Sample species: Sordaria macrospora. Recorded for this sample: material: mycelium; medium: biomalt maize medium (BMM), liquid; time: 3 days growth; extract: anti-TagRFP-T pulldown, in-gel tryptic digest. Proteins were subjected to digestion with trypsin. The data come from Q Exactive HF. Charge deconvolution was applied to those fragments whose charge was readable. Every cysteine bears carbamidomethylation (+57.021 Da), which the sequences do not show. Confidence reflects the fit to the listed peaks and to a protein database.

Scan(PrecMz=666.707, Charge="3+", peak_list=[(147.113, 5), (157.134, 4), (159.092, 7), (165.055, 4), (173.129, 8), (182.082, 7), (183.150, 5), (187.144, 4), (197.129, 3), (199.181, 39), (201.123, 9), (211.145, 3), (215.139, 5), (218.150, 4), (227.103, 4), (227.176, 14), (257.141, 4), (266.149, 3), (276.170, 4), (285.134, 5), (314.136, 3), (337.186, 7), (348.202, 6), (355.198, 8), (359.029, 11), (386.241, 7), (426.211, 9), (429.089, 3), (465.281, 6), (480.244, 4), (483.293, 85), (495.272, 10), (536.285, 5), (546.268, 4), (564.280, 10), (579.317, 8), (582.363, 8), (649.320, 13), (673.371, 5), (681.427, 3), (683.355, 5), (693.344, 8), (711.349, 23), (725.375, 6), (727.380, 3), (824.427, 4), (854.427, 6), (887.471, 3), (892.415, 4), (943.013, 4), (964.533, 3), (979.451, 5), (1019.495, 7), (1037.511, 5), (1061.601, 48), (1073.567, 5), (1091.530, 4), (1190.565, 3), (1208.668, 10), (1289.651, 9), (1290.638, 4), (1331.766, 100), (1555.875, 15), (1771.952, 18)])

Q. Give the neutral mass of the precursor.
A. That works out to 1997.099 Da: (m/z − 1.00728) × 3.

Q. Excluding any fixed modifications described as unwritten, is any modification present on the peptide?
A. No, there is none to report.

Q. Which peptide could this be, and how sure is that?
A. ILSEPLHFPGPEVVPPAAK
Posterior probability: 0.99

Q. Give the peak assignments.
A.
147.113 y1
183.150 internal-PL-CO
197.129 internal-VP
199.181 a2
201.123 y2-NH3
211.145 internal-PL
218.150 y2
227.103 internal-EP
227.176 b2
257.141 internal-HF-CO
266.149 internal-PPA
285.134 internal-HF
314.136 internal-SEP
337.186 internal-PPAA
348.202 internal-PLH
386.241 y4
480.244 internal-PGPEV
483.293 y5
495.272 internal-PLHF
579.317 internal-PGPEVV
582.363 y6
673.371 y13²⁺
681.427 y7
943.013 y18²⁺
964.533 y10
1061.601 y11
1073.567 b10-H2O
1208.668 y12
1555.875 y15
1771.952 y17

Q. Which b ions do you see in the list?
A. b2.

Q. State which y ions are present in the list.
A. y1, y2, y4, y5, y6, y7, y10, y11, y12, y13, y15, y17 and y18.

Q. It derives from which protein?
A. non-specific serine/threonine protein kinase (SMACR_00815, A0A8S8ZXH6), residues 505 to 523.